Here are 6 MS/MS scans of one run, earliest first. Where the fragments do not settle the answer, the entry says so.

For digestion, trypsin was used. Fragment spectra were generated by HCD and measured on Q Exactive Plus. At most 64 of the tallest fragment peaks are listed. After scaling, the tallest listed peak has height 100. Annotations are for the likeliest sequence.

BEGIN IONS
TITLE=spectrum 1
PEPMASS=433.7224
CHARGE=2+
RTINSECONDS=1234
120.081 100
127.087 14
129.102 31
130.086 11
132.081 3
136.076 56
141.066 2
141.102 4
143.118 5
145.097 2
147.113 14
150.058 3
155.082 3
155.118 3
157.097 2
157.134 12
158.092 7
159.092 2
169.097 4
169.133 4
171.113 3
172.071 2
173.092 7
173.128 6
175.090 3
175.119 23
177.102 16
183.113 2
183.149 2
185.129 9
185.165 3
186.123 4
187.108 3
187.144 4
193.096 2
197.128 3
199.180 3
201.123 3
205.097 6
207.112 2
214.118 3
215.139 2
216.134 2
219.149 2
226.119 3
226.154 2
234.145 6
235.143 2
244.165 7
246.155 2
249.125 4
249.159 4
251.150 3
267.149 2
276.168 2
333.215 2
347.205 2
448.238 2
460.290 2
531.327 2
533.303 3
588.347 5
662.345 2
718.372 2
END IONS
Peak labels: {"147.113": "y1 +K", "234.145": "y2 +S", "333.215": "y3 +V", "448.238": "y4 +D", "718.372": "y7 +GNV", "205.097": "b2 +FG", "129.102": "y1-H2O", "130.086": "y1-NH3", "216.134": "y2-H2O", "177.102": "a2", "120.081": "imm(F)"}
Leading candidate: FGNVDVSK at M+1
Estimated probability: 0.80
Lower-ranked matches: -

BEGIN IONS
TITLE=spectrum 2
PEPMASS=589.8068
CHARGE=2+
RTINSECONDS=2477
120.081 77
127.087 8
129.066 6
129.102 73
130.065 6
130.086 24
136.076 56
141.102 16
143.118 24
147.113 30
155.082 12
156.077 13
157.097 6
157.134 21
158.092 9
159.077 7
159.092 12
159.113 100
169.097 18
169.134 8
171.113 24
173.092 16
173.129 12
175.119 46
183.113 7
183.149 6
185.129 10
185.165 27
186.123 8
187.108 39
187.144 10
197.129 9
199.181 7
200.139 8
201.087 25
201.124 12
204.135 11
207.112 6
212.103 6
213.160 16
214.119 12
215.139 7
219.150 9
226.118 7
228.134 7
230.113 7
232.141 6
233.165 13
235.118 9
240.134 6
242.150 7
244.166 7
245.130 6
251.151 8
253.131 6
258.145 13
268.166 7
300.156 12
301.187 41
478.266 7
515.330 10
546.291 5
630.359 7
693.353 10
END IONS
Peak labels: {"147.113": "y1 +K", "204.135": "y2 +G", "301.187": "y3 +P", "546.291": "y6 +TGS", "693.353": "y7 +F", "187.108": "b2 +SV", "258.145": "b3 +A", "129.102": "y1-H2O", "130.086": "y1-NH3", "186.123": "y2-H2O", "169.097": "b2-H2O", "240.134": "b3-H2O", "159.113": "a2", "300.156": "internal-VAE", "120.081": "imm(F)"}
Leading candidate: SVAEVFTGSPGK
Estimated probability: 0.99
Lower-ranked matches: -
Peptide ends: one end was not made by the enzyme

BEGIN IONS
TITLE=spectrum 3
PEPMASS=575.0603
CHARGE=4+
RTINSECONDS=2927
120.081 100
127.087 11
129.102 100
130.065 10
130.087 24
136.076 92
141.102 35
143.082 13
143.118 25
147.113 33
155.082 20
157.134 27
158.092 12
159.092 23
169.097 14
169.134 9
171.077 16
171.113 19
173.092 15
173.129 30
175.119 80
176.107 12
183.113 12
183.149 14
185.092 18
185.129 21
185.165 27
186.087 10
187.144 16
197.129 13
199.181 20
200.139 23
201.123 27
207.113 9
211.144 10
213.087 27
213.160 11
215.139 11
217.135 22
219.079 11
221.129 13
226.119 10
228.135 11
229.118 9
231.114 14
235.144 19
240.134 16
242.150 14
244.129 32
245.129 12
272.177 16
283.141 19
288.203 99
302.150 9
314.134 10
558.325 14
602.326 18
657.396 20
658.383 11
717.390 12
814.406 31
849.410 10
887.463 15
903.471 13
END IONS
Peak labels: {"175.119": "y1 +R", "288.203": "y2 +I", "602.326": "y5 +QGE", "814.406": "y7 +PD", "558.325": "b6", "657.396": "b7 +V", "158.092": "y1-NH3", "903.471": "b18-NH3(2+)"}
Leading candidate: KTASGIVIPDAATEKPDQGEIR at M+1
Estimated probability: 0.90
Lower-ranked matches: -

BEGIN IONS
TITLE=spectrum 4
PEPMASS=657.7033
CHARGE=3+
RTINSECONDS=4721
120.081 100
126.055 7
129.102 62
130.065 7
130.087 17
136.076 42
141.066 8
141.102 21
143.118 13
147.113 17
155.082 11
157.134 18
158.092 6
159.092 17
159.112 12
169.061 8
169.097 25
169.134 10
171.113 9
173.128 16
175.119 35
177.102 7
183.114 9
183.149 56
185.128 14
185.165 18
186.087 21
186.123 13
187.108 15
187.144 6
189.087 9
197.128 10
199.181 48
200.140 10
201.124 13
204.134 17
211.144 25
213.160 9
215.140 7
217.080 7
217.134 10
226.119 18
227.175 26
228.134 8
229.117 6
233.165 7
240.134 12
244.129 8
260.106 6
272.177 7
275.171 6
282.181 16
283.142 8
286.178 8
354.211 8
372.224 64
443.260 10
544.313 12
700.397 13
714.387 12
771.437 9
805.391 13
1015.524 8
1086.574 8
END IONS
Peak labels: {"147.113": "y1 +K", "204.134": "y2 +G", "275.171": "y3 +A", "372.224": "y4 +P", "443.260": "y5 +A", "544.313": "y6 +T", "700.397": "y8 +GV", "771.437": "y9 +A", "186.087": "b2 +AN", "1086.574": "b10", "129.102": "y1-H2O", "130.087": "y1-NH3", "186.123": "y2-H2O", "187.108": "y2-NH3", "354.211": "y4-H2O", "169.061": "b2-NH3", "158.092": "a2", "226.119": "internal-PAG", "228.134": "internal-AGV", "240.134": "internal-APA", "120.081": "imm(F)"}
Leading candidate: ANMQKPIVGFIAGVTAPAGK at M+1
Estimated probability: 0.99
Lower-ranked matches: -

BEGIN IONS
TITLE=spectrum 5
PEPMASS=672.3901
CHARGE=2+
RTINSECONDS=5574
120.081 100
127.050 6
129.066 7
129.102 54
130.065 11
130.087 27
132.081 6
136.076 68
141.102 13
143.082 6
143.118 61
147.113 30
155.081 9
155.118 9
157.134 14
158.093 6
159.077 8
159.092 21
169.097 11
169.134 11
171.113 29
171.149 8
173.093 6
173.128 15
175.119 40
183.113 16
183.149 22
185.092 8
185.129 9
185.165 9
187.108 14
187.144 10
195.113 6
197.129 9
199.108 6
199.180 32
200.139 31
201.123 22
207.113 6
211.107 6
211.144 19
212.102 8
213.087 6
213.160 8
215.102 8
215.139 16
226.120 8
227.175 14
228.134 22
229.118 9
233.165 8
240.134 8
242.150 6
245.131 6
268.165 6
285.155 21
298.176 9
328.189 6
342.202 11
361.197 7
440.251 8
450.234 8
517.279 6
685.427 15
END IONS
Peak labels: {"147.113": "y1 +K", "685.427": "y7", "171.113": "b2 +GL", "285.155": "b3 +N", "129.102": "y1-H2O", "130.087": "y1-NH3", "143.118": "a2", "242.150": "internal-AAV", "298.176": "internal-PLS", "440.251": "internal-PLSAA", "120.081": "imm(F)"}
Leading candidate: GLNLNFPLSAAVK
Estimated probability: 0.40
Lower-ranked matches: -

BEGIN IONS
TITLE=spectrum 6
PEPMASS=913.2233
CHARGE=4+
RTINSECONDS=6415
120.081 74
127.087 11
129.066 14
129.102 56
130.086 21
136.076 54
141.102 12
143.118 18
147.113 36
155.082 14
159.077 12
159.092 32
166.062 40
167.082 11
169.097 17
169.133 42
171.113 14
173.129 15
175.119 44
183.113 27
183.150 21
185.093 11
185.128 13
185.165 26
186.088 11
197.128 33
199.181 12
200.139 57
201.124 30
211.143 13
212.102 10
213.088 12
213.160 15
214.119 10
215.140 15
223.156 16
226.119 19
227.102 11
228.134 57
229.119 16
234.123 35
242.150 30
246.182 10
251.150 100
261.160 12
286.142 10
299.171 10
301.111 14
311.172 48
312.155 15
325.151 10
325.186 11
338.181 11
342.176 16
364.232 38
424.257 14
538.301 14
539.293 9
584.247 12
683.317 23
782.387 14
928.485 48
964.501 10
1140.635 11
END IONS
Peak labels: {"147.113": "y1 +K", "246.182": "y2 +V", "173.129": "y3(2+) +V", "928.485": "y8", "1140.635": "y10 +VI", "251.150": "b2 +IH", "364.232": "b3 +L", "538.301": "b5 +SS", "129.102": "y1-H2O", "130.086": "y1-NH3", "223.156": "a2", "311.172": "internal-PVN", "325.186": "internal-QPV", "338.181": "internal-HLS", "342.176": "internal-NIN", "424.257": "internal-PVNI", "584.247": "internal-PGYEH", "683.317": "internal-PGYEHV", "120.081": "imm(F)", "136.076": "imm(Y)"}
Leading candidate: IHLSSMDYNHGFSLQPVNINIQVIPGYEHVVK at M+1
Estimated probability: 0.80
Lower-ranked matches: -